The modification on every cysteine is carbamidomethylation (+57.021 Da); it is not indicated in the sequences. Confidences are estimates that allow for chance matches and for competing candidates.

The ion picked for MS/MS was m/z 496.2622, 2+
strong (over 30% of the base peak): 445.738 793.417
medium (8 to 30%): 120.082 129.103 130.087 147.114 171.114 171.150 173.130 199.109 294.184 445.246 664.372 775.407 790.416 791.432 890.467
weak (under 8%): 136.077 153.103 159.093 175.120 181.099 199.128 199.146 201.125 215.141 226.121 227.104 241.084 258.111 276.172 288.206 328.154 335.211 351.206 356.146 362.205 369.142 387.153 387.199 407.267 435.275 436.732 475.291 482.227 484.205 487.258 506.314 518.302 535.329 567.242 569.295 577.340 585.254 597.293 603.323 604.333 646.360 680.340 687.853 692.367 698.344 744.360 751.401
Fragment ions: y7++ (445.738); y6 (793.417); y5 (664.372); y7 (890.467); a2 (171.114); y1 (147.114); b2 (199.109); y1-H2O (129.103); y2 (294.184); immonium F (120.082); y1-NH3 (130.087); y6-H2O (775.407); int Q(+0.98)EQ-H2O (369.142); y7-H2O++ (436.732); int PQ(+0.98) (227.104); y4 (535.329); p-H2O++ (487.258); y3 (407.267); int PQ(+0.98)E (356.146); int PQ(+0.98)EQL (597.293); b5 (585.254); int PQ(+0.98)EQ (484.205); b6 (698.344); int Q(+0.98)EQ (387.153); y5-H2O (646.360); b2-H2O (181.099); y4-NH3 (518.302); b5-H2O (567.242); int EQ (258.111); b3 (328.154); y2-H2O (276.172); int PQ(+0.98)EQLF (744.360)
Putative peptide: TPQ(+0.98)EQLFK
Chance of being right: 99%
Chemical formula: C45H70N10O15 | Calculated mass: 990.5022 Da | Mass error: +7.7 ppm | Matched intensity: 72% | Precursor neutral mass: 990.510 Da | Order not shown by the fragments: none

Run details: The sample comes from Homo sapiens. Proteins were digested with trypsin. The method of fragmentation was HCD.